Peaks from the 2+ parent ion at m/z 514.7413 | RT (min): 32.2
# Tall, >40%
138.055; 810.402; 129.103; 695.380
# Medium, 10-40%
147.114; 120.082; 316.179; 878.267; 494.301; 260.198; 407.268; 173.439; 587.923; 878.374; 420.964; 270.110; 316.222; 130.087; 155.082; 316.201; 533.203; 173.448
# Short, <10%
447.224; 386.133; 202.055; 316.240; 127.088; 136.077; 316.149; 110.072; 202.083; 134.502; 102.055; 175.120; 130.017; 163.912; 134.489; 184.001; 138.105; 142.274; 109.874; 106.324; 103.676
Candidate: AM[+15.9949]DSNSFLK
Confidence in the match: 0.99
Next best: none in contention
Mods: oxidation on M2; Precursor error: +3.5 ppm; Intensity explained: 47%; Bonds covered: 6 of 8; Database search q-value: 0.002; Stretches of unproven order: A1-M2, S4-N5
Fragment ions:
147.114	y1
260.198	y2
407.268	y3
494.301	y4
695.380	y6
810.402	y7
129.103	y1-H2O
130.087	y1-NH3
155.082	b2-CH4SO
270.110	b3-CH4SO
120.082	imm(F)

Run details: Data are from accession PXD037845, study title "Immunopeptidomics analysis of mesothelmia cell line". Species sampled: Homo sapiens. Digestion protocol: none (no protease). The mass spectrometer was Orbitrap Fusion.